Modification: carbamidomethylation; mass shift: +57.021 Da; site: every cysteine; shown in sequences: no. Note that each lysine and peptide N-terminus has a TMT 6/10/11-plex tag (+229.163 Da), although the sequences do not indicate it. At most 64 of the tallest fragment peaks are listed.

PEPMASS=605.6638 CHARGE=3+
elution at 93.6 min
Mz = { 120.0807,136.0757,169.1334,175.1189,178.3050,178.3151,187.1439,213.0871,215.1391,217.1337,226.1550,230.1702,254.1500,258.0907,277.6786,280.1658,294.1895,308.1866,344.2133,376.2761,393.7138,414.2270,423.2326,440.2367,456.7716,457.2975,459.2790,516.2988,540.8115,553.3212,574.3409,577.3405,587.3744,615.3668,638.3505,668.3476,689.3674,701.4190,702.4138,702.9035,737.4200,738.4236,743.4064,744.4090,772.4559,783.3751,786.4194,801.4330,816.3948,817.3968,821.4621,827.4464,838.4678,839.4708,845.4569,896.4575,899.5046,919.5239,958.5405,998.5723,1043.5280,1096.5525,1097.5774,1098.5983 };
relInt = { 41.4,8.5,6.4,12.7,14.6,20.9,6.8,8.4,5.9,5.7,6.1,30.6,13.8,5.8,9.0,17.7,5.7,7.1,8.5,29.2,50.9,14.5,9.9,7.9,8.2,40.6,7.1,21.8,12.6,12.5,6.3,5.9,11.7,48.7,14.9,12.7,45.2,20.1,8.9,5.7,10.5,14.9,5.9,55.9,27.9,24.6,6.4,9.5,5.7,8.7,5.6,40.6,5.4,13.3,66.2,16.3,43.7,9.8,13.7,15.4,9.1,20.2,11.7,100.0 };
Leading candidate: NIPFAFLDDIHQR (prob. 99%)
PTMs: only the fixed ones; Monoisotopic mass: 1813.9678 Da; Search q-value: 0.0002; Neutral mass: 1813.970 Da; Order not shown by the fragments: P3-F4, H11-Q12
Interpreted peaks:
y1: 175.1189
y3: 440.2367
y4: 553.3212
y5: 668.3476
y6: 783.3751
y7: 896.4575
y8: 1043.5280
b1: 344.2133
b2: 457.2975
b4: 701.4190
b5: 772.4559
b6: 919.5239
y9-H2O: 1096.5525
F immonium: 120.0807
tag ion: 230.1702

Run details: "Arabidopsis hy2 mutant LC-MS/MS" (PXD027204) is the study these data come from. This one is from Arabidopsis thaliana. Sample conditions: strain: Col-4; material: seedlings; genotype: wild type; medium: half-strength Murashige and Skoog, 1% sucrose, agar; fraction: 5. Enzyme used for proteolysis: trypsin. Fragment spectra were generated by HCD and measured on Orbitrap Fusion Lumos.